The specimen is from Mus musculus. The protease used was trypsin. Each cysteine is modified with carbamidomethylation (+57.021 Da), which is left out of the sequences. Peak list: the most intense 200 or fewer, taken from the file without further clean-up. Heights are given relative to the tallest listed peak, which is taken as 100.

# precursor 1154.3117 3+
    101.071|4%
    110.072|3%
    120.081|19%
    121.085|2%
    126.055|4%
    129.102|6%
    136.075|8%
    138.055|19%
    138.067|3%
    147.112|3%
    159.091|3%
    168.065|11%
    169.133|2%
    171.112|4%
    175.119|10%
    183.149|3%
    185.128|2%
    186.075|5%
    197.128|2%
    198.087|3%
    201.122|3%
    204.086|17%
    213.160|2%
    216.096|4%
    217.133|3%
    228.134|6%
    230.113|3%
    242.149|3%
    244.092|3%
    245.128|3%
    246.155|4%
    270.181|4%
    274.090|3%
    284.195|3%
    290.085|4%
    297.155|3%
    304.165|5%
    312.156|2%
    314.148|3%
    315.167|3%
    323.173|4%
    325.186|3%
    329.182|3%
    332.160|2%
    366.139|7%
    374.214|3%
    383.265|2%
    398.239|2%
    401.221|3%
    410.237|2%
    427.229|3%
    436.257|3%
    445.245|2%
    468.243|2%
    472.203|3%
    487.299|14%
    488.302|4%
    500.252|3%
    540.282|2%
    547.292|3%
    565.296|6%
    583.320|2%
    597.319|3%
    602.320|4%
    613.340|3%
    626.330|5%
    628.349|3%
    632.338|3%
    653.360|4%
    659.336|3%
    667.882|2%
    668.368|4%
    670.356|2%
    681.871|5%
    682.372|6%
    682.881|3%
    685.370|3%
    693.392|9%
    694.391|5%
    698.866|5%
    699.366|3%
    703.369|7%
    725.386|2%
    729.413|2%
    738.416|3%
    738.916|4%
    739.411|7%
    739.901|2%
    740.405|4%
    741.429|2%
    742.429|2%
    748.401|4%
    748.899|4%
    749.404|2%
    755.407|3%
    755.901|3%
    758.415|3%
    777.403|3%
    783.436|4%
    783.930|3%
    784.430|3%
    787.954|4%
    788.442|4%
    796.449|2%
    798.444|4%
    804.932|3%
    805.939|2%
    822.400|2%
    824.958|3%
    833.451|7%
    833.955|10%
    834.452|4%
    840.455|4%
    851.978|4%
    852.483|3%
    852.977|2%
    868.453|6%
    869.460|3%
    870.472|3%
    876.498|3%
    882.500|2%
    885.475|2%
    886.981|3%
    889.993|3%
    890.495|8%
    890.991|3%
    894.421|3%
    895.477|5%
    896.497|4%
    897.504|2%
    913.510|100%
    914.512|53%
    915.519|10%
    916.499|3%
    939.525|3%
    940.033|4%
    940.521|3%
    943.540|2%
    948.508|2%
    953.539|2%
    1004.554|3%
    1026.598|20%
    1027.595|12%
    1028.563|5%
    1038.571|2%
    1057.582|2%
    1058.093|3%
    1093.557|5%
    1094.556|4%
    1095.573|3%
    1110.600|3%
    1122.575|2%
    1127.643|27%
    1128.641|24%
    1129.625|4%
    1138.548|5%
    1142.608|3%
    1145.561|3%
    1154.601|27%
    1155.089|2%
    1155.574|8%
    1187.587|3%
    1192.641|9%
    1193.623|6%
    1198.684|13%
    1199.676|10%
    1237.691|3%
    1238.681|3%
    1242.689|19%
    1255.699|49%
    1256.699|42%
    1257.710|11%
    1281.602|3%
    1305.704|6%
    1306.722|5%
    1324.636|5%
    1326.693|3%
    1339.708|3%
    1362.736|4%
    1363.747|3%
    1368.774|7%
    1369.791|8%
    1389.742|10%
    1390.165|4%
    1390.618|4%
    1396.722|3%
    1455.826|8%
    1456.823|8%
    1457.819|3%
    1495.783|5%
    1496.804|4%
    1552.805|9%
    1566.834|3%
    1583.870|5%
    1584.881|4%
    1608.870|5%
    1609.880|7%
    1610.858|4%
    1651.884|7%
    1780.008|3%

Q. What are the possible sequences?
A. GVFPPQLEKPTMAVIGLVQSLGATIPITDLQAR
Confidence: confident

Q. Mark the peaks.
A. [(175.12, "y1"), (246.16, "y2"), (374.21, "y3"), (487.30, "y4"), (602.32, "y5"), (703.37, "y6"), (913.51, "y8"), (1026.60, "y9"), (1127.64, "y10"), (1198.68, "y11"), (1255.70, "y12"), (628.35, "y12^2"), (1368.77, "y13"), (1455.83, "y14"), (1583.87, "y15"), (304.17, "b3"), (401.22, "b4"), (626.33, "b6"), (739.41, "b7"), (868.45, "b8"), (1396.72, "b13"), (698.87, "b13^2"), (1495.78, "b14"), (748.40, "b14^2"), (1608.87, "b15"), (804.93, "b15^2"), (833.45, "b16^2"), (889.99, "b17^2"), (939.53, "b18^2"), (685.37, "y6-H2O"), (798.44, "y7-H2O"), (896.50, "y8-NH3"), (1110.60, "y10-NH3"), (1237.69, "y12-H2O"), (1566.83, "y15-NH3"), (783.44, "y15-H2O^2"), (739.90, "b14-NH3^2"), (1038.57, "b20-NH3^2"), (129.10, "a2"), (840.46, "a8"), (171.11, "internal-AV"), (198.09, "internal-QS-H2O"), (201.12, "internal-SL"), (213.16, "internal-VI"), (216.10, "internal-QS"), (217.13, "internal-FP-CO"), (228.13, "internal-VQ"), (230.11, "internal-GAT"), (242.15, "internal-QL"), (245.13, "internal-FP"), (270.18, "internal-VIG"), (284.20, "internal-AVI"), (297.16, "internal-VQS-H2O"), (315.17, "internal-VQS"), (323.17, "internal-PPQ"), (329.18, "internal-QSL"), (383.27, "internal-VIGL"), (398.24, "internal-GLVQ"), (436.26, "internal-PPQL"), (468.24, "internal-PQLE"), (500.25, "internal-PTMAV"), (565.30, "internal-PPQLE"), (613.34, "internal-PTMAVI"), (693.39, "internal-PPQLEK"), (101.07, "imm(Q)"), (120.08, "imm(F)"), (121.09, "imm(F) M+1"), (488.30, "y4 M+1"), (694.39, "internal-PPQLEK M+1"), (699.37, "b13^2 M+1"), (748.90, "b14^2 M+1"), (749.40, "b14^2 M+2"), (833.96, "b16^2 M+1"), (834.45, "b16^2 M+2"), (869.46, "b8 M+1"), (897.50, "y8-NH3 M+1"), (914.51, "y8 M+1"), (915.52, "y8 M+2"), (940.03, "b18^2 M+1"), (1027.60, "y9 M+1"), (1128.64, "y10 M+1"), (1256.70, "y12 M+1"), (1257.71, "y12 M+2"), (1456.82, "y14 M+1"), (1457.82, "y14 M+2"), (1584.88, "y15 M+1"), (1609.88, "b15 M+1")]

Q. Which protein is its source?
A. Flavin-containing monooxygenase 3 (Fmo3, P97501), residues 355 to 387.